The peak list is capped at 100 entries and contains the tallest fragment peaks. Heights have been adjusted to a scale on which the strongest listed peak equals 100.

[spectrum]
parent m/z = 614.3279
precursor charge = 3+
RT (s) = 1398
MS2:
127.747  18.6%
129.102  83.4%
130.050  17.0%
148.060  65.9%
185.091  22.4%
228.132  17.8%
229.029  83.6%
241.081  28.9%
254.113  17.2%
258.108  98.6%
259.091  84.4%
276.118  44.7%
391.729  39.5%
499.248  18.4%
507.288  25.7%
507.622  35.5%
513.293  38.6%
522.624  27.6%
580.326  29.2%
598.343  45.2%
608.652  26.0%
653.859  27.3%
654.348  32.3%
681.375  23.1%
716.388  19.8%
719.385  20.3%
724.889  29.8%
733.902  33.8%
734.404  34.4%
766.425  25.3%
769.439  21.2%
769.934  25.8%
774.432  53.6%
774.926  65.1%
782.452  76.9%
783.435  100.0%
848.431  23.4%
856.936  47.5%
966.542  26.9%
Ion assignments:
| m/z | ion |
|---|---|
| 148.06 | y1 +E |
| 276.12 | y2 +Q |
| 856.94 | y16(2+) |
| 782.45 | b7 |
| 391.73 | b7(2+) |
| 966.54 | b9 +PS |
| 598.34 | b11(2+) +KT |
| 733.90 | b14(2+) +PSS |
| 783.44 | b15(2+) +V |
| 130.05 | y1-H2O |
| 258.11 | y2-H2O |
| 259.09 | y2-NH3 |
| 848.43 | y16-NH3(2+) |
| 681.38 | b13-H2O(2+) |
| 724.89 | b14-H2O(2+) |
| 774.43 | b15-H2O(2+) |
| 774.93 | b15-NH3(2+) |
| 608.65 | precursor-NH3(3+) |
| 185.09 | int(PS) |
| 228.13 | int(VQ) |
| 499.25 | int(PSSVQ) |
| 734.40 | b14(2+) iso1 |
Putative IDs:
- KPLRASEPSKTPSSVQE, 0.90
Modified residues: none; Formula: C78H133N23O28; Theoretical neutral mass: 1839.9690 Da; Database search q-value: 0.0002; Species: Homo sapiens; Measured neutral mass: 1839.962 Da

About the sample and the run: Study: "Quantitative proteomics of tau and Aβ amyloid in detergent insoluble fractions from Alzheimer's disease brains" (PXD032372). Sample species: Homo sapiens. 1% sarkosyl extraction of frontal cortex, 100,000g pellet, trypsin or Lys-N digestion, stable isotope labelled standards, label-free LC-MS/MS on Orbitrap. Recorded for this sample: material: frontal cortex; clinical group: Alzheimer's disease. The protein sample was treated with Lys-N for digestion. The instrument was Orbitrap Eclipse, and the fragmentation method was HCD.